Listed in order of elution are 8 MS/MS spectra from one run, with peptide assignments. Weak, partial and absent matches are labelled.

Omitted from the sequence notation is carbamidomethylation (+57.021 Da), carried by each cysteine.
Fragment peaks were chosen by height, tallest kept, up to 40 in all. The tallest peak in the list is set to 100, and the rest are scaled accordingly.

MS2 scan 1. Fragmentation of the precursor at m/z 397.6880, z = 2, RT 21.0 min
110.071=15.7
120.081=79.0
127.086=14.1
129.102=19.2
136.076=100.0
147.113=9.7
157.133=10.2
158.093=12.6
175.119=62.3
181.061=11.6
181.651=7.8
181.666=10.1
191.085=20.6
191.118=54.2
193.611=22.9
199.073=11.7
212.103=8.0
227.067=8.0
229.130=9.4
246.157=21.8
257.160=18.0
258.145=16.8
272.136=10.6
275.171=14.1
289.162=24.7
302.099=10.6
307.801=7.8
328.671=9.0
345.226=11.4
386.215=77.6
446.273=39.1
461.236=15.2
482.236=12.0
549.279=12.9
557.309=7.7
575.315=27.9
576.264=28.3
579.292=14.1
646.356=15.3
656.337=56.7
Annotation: 147.113 y1, 275.171 y2, 461.236 y4, 576.264 y5, 129.102 y1-H2O, 257.160 y2-H2O, 258.145 y2-NH3, 191.118 a2, 302.099 internal DGE, 120.081 immonium F
Putative peptide: AFDGEQK
Certainty: likely
Alternatives: none in contention
Another precursor seems to contribute: M(+15.99)AETVAR (2+, m/z 397.20): 175.119 y1, 246.157 y2, 345.226 y3, 446.273 y4, 575.315 y5, 646.356 y6

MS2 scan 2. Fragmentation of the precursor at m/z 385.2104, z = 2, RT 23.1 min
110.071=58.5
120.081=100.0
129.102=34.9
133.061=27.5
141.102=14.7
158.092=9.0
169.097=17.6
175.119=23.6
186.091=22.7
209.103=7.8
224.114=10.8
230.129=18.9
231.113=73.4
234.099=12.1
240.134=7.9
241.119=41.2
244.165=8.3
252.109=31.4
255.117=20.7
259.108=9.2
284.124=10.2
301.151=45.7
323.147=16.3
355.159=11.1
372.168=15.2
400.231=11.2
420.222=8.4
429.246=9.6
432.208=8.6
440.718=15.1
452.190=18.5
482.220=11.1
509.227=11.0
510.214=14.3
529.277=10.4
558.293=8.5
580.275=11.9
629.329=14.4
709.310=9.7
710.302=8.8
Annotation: 175.119 y1, 231.113 b2, 482.220 b5, 158.092 y1-NH3, 252.109 internal GHG, 110.071 immonium H
Putative peptide: MVGHGIR
Certainty: long shot
Alternatives: none in contention
Another precursor seems to contribute: QFGGHAEKPAN (3+, m/z 385.86): 133.061 y1, 301.151 y3, 429.246 y4, 558.293 y5, 629.329 y6

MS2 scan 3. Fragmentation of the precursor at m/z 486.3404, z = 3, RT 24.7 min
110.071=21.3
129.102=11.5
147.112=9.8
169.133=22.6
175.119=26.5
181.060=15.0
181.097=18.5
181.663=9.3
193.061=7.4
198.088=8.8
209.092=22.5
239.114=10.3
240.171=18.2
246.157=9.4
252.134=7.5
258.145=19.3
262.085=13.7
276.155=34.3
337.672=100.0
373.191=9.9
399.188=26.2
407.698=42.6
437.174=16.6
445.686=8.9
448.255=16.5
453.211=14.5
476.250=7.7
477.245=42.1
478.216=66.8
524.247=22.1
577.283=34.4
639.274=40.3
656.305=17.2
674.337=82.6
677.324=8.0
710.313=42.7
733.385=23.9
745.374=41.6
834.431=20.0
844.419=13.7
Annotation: no ion series assigned
Putative peptide: unassigned

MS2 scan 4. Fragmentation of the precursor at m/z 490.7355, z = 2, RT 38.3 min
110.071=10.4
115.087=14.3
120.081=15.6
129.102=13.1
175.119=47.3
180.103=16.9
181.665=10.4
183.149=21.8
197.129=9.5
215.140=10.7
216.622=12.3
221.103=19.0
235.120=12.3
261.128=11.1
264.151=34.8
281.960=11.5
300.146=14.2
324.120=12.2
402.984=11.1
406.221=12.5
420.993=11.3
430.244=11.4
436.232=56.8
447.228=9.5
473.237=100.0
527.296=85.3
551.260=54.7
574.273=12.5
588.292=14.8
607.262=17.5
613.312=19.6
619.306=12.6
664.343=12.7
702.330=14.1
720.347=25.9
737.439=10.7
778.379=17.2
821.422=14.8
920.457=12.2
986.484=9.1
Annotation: 175.119 y1, 447.228 y5, 607.262 y6, 720.347 y7, 261.128 b2, 702.330 y7-H2O, 197.129 b2-CH4SO
Putative peptide: IM(+15.99)LCGSGAR
Certainty: likely
Alternatives: none in contention

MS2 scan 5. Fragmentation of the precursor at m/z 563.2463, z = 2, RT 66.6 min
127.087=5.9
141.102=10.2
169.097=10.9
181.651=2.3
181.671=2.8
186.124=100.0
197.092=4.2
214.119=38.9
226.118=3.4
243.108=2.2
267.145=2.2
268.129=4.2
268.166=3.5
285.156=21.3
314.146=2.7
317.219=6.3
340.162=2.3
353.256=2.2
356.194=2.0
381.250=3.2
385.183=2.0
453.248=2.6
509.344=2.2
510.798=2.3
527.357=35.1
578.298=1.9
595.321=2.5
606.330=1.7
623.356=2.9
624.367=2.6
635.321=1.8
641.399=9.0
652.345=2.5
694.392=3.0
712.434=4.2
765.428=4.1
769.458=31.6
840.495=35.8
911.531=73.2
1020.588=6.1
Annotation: no ion series assigned
Putative peptide: unassigned

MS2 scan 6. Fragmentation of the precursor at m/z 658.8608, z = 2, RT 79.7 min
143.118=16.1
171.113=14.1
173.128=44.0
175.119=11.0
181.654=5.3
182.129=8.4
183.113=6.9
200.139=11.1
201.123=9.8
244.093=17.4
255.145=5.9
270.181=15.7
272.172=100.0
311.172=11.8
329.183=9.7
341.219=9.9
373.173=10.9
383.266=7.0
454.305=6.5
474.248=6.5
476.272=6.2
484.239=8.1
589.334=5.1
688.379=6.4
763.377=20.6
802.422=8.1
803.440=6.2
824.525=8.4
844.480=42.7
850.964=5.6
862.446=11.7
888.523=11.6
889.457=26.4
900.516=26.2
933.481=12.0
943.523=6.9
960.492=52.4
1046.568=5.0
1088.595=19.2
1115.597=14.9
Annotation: no ion series assigned
Putative peptide: unknown
A peptide near this m/z would explain some peaks: AVVIAVGGVYDPR (2+, m/z 658.37): 171.113 b2, 175.119 y1, 270.181 b3, 272.172 y2, 383.266 b4, 454.305 b5, 763.377 y7, 862.446 y8, 933.481 y9, 1046.568 y10

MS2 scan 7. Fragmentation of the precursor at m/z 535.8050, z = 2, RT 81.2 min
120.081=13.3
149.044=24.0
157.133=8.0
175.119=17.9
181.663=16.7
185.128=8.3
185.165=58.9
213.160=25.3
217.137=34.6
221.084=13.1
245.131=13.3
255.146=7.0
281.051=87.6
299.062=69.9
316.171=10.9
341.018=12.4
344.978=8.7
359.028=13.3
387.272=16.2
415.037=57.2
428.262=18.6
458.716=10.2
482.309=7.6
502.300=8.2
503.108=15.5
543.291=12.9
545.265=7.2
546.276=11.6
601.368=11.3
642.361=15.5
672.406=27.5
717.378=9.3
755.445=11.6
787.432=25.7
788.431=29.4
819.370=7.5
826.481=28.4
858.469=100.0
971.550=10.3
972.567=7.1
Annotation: 175.119 y1, 543.291 y5, 826.481 y8, 245.131 b2, 217.137 a2
Putative peptide: MLGLLPPSSR
Certainty: toss-up
Alternatives: none in contention
Another precursor seems to contribute: VLADAVDVLR (2+, m/z 535.81): 213.160 b2, 387.272 y3, 502.300 y4, 601.368 y5, 672.406 y6, 787.432 y7, 858.469 y8, 971.550 y9

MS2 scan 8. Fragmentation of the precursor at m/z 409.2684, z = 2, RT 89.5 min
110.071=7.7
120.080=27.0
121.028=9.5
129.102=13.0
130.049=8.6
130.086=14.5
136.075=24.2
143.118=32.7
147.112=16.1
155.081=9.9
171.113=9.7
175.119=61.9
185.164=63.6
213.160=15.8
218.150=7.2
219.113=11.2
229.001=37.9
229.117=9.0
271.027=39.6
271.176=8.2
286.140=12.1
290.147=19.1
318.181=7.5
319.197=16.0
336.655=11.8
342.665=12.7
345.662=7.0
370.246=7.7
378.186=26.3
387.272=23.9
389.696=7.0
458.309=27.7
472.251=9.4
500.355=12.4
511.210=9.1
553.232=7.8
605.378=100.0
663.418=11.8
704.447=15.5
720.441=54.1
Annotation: 175.119 y1, 387.272 y3, 458.309 y4, 605.378 y5, 704.447 y6, 213.160 b2, 271.176 y2-NH3, 370.246 y3-NH3, 185.164 a2, 143.118 internal AV-CO, 171.113 internal AV, 219.113 internal FA, 318.181 internal VFA, 120.080 immonium F
Putative peptide: LVFAVLR
Certainty: very likely
Alternatives: none in contention

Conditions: Sample source (organism): Mycobacterium tuberculosis H37Rv. Cleavage enzyme: trypsin. The mass spectrometer was Orbitrap Eclipse.